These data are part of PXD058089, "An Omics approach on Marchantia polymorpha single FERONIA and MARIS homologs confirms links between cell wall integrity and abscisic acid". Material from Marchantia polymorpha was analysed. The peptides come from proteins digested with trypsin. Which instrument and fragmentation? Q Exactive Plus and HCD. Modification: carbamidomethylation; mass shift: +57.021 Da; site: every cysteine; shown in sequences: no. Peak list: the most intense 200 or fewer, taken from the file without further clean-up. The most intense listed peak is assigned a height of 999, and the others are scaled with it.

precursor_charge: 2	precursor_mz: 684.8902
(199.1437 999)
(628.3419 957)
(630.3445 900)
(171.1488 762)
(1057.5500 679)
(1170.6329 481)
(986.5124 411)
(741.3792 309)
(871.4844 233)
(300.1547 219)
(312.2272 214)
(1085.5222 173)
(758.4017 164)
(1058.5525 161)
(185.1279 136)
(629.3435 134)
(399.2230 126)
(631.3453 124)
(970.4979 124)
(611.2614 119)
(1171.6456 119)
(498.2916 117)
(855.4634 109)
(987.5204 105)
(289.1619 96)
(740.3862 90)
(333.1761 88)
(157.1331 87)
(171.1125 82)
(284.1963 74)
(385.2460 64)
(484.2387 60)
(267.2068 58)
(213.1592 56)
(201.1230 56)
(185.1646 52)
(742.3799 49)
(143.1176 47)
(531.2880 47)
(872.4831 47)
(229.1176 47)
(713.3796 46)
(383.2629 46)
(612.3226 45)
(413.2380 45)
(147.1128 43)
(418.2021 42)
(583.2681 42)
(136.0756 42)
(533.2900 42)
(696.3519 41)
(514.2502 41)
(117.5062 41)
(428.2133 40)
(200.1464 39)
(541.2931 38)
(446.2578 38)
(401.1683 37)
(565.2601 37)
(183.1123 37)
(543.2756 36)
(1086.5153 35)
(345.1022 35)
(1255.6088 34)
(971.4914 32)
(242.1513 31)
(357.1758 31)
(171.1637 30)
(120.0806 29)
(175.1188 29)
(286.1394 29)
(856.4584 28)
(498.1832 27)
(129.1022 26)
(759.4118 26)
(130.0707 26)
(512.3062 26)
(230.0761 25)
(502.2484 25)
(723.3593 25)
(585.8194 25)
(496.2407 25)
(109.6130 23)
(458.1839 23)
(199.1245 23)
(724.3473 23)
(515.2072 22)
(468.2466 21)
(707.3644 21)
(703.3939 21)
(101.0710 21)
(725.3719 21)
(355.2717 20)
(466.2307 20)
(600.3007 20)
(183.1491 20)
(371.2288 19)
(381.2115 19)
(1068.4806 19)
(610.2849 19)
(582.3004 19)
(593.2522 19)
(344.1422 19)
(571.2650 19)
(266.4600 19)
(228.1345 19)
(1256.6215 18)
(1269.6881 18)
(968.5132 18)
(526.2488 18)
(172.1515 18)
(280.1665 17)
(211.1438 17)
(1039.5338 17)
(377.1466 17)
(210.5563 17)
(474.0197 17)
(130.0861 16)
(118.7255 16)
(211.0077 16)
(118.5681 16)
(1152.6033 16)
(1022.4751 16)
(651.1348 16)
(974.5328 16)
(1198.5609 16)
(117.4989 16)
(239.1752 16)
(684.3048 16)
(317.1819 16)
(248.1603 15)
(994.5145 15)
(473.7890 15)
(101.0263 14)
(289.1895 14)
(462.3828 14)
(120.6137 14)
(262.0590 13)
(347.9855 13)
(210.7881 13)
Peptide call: VVIADIQPSLGEK (prob. 99%)
Modified residues: none | Explained intensity: 67% | Bonds covered: 10 of 12 | Residues the ladder does not order: G11-E12
Peaks accounted for: 147.1128: y1 | 333.1761: y3 | 446.2578: y4 | 533.2900: y5 | 630.3445: y6 | 758.4017: y7 | 871.4844: y8 | 986.5124: y9 | 1057.5500: y10 | 1170.6329: y11 | 585.8194: y11 2+ | 199.1437: b2 | 312.2272: b3 | 383.2629: b4 | 498.2916: b5 | 129.1022: y1-H2O | 130.0861: y1-NH3 | 740.3862: y7-H2O | 741.3792: y7-NH3 | 1039.5338: y10-H2O | 171.1488: a2 | 355.2717: a4 | 143.1176: int(LG-CO) | 157.1331: int(IA-CO) | 171.1125: int(LG) | 183.1123: int(SL-H2O) | 185.1279: int(IA) | 185.1646: int(VI-CO) | 201.1230: int(SL) | 213.1592: int(VI) | 229.1176: int(DI) | 242.1513: int(IQ) | 284.1963: int(VIA) | 300.1547: int(IAD) | 357.1758: int(DIQ) | 399.2230: int(VIAD) | 413.2380: int(IADI) | 428.2133: int(ADIQ) | 484.2387: int(PSLGE) | 101.0710: imm Q | 172.1515: a2 isotope | 200.1464: b2 isotope | 631.3453: y6 isotope | 742.3799: y7-NH3 isotope | 759.4118: y7 isotope | 872.4831: y8 isotope | 987.5204: y9 isotope | 1058.5525: y10 isotope | 1171.6456: y11 isotope